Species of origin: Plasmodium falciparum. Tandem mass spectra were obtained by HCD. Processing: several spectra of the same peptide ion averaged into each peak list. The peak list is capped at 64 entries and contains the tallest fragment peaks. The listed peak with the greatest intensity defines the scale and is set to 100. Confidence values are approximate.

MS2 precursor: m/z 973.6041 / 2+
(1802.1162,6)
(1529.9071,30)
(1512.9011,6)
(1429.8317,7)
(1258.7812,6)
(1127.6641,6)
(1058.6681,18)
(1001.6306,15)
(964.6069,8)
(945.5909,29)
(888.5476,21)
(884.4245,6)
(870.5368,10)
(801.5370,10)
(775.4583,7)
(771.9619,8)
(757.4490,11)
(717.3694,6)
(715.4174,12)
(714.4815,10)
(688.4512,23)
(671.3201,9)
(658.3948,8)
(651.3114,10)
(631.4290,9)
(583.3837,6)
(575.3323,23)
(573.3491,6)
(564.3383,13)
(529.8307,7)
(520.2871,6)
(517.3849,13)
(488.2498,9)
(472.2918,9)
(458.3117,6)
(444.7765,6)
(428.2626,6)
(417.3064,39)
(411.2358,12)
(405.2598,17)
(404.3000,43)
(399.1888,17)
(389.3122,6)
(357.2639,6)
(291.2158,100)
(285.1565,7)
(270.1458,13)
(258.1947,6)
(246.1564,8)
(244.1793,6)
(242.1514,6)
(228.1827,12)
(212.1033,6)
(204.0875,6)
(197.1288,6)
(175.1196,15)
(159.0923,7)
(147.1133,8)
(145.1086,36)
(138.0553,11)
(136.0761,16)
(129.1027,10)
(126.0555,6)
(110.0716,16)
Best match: (itraq4)-K(itraq4)PSSSIIGSLGNLIK(itraq4) (99%)
Chemical formula: C79[13C]9H156N21[15N]3O24; Monoisotopic mass: 1945.1937 Da; Matched intensity: 60%; Backbone bonds with an ion: 11 of 14; Order taken from the database: P2-S5
Peak assignments:
tag ion 145.1086
internal-LGN 285.1565
y1 291.2158
a1 389.3122
y2 404.3000
b1 417.3064
y3 517.3849
b8(2+) 529.8307
b9-H2O(2+) 564.3383
b9(2+) 573.3491
b3-H2O 583.3837
y4 631.4290
b11(2+) 658.3948
y5 688.4512
b12(2+) 715.4174
b5-H2O 757.4490
b13(2+) 771.9619
b5 775.4583
y6 801.5370
b6-H2O 870.5368
b6 888.5476
y8 945.5909
prec-H2O(2+) 964.6069
b7 1001.6306
b9-H2O 1127.6641
b10 1258.7812
b12 1429.8317
y14-NH3 1512.9011
y14 1529.9071